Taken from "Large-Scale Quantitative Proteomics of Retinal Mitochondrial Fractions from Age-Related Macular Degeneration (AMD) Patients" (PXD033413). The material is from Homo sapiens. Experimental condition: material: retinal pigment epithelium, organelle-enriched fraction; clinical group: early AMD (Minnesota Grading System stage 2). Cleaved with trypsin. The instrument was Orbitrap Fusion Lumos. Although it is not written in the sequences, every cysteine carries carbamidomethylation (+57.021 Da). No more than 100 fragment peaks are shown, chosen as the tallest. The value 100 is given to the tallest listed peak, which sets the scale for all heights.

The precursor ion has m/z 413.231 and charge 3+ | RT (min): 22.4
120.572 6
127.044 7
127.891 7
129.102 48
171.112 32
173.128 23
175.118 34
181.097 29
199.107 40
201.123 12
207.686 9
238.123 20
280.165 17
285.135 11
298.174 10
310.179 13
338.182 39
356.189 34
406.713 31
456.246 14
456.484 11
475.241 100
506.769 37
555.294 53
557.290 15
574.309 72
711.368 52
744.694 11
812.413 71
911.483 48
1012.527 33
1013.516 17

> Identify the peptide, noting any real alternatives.
1) KPTVTHVHYR [firm, 99%]

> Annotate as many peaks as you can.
{"y_1": 175.118, "y_2": 338.182, "y_3": 475.241, "y_3^2": 238.123, "y_4": 574.309, "y_5": 711.368, "y_5^2": 356.189, "y_6": 812.413, "y_6^2": 406.713, "y_7": 911.483, "y_7^2": 456.246, "y_8": 1012.527, "y_8^2": 506.769, "y_9^2": 555.294, "y_4-NH3": 557.290, "b_3-NH3": 310.179, "internal PT-CO": 171.112, "internal TV-CO": 173.128, "internal PT-H2O": 181.097, "internal PT": 199.107, "internal TV": 201.123, "internal PTV-H2O": 280.165, "internal PTV": 298.174}

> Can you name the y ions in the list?
y1, y2, y3, y4, y5, y6, y7, y8 and y9.